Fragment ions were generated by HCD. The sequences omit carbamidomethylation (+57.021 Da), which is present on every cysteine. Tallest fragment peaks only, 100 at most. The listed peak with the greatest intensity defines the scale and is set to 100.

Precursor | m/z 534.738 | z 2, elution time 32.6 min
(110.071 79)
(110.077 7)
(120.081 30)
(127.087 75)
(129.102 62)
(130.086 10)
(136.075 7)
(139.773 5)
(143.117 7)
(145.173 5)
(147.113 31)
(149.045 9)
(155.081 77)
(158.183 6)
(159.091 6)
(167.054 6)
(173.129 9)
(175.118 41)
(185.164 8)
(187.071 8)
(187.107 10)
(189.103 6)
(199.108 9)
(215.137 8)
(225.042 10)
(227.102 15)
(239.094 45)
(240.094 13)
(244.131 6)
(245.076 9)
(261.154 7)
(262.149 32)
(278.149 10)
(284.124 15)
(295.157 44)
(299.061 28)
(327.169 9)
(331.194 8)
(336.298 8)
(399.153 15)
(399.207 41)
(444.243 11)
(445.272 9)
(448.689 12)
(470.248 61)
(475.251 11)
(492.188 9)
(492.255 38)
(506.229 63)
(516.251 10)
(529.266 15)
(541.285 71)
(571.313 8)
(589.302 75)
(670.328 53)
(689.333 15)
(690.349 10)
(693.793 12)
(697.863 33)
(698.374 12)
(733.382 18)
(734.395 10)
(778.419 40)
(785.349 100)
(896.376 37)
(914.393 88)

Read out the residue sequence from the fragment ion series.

The precursor's neutral mass is 1067.461 Da, given m/z 534.738 and charge 2+.

In the y series, reading runs from the C-terminus and begins at water plus a proton (19.018):
y1 175.118: +156.100 = R
y2 262.149: +87.031 = S
y3 399.207: +137.058 = H
y4 470.248: +71.041 = A
y5 541.285: +71.037 = A
y6 670.328: +129.043 = E
y7 785.349: +115.021 = D
y8 914.393: +129.044 = E
Subtract the last y ion from the whole peptide (MH+): 154.08 = a gap that fits G + P (order open)

b ladder, read from the N-terminal end, beginning with a proton (1.007):
b2 155.081: +154.074 = a gap that fits G + P (order open)
b3 284.124: +129.043 = E
b4 399.153: +115.029 = D

Result: {154.074}EDEAAHSR, incomplete where a mass is shown.

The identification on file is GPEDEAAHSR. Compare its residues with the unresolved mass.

GP weighs 154.074, for the gap of 154.074.
Its calculated mass is 1067.463 Da, and the precursor gives 1067.461.

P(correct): 0.99
Marked peaks:
m/z 785.349: y_7
m/z 914.393: y_8
m/z 110.071: immonium H
m/z 155.081: b_2
m/z 127.087: a_2
m/z 541.285: y_5
m/z 506.229: y_9²⁺
m/z 470.248: y_4
m/z 670.328: y_6
m/z 399.207: y_3
m/z 175.118: y_1
m/z 896.376: y_8-H2O
m/z 262.149: y_2
m/z 399.153: b_4
m/z 284.124: b_3
m/z 227.102: PE internal
m/z 448.689: y_8-H2O²⁺
m/z 245.076: ED internal
m/z 199.108: PE-CO internal